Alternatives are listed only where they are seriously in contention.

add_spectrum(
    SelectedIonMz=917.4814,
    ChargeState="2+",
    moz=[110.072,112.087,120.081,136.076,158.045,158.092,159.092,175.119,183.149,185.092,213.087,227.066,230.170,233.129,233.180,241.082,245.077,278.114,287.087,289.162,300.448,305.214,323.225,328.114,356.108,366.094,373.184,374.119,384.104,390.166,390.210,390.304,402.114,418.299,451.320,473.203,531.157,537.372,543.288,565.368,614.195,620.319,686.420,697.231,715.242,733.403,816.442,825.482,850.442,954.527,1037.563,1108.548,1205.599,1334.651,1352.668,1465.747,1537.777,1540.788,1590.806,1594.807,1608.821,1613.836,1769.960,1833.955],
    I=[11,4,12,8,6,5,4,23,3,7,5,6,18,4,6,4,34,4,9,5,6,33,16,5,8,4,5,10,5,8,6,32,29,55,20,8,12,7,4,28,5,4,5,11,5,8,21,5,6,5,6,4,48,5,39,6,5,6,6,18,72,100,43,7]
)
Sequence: [TMTpro]-IFPYEM[Oxidation]LMVTNR (confidence 99%)
Elemental formula: C77[13C]7H133N17[15N]2O22S2 | Bond coverage: 9 of 11 | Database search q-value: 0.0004 | From protein: Actin-binding LIM protein 1 (ABLIM1, O14639) | Organism: Homo sapiens | Precursor neutral mass: 1832.948 Da | Order not shown by the fragments: P3-Y4, M8-V9
Assignments: imm(R-NH3) (112.087); imm(F) (120.081); imm(Y) (136.076); y(1)-NH3 (158.092); y(1) (175.119); y(2) (289.162); intact tag (305.214); y(3)-NH3 (373.184); internal PYE (390.166); y(3) (390.210); a(1) (390.304); b(1) (418.299); a(2) (537.372); b(2) (565.368); y(5) (620.319); y(6) (733.403); y(7)-CH4SO (816.442); b(4) (825.482); b(5) (954.527); b(6)-CH4SO (1037.563); y(9)-CH4SO (1108.548); y(10)-CH4SO (1205.599); y(11)-CH4SO (1352.668); parent (1833.955)

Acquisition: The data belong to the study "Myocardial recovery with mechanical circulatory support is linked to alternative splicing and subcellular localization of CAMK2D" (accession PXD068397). The material is from Homo sapiens. Heart tissue reduced/alkylated (TCEP, chloroacetamide), SP3 Lys-C/trypsin digestion, TiO2 then Fe-NTA phosphopeptide enrichment, TMTpro labelling, high-pH reversed-phase fractionation into 12 fractions, nanoLC C18 on Q Exactive HF-X, DDA top15 HCD. Proteolytic enzyme: trypsin. The experiment used Q Exactive HF-X as its mass spectrometer. Fragments with a clear isotope pattern were recalculated as singly charged ions.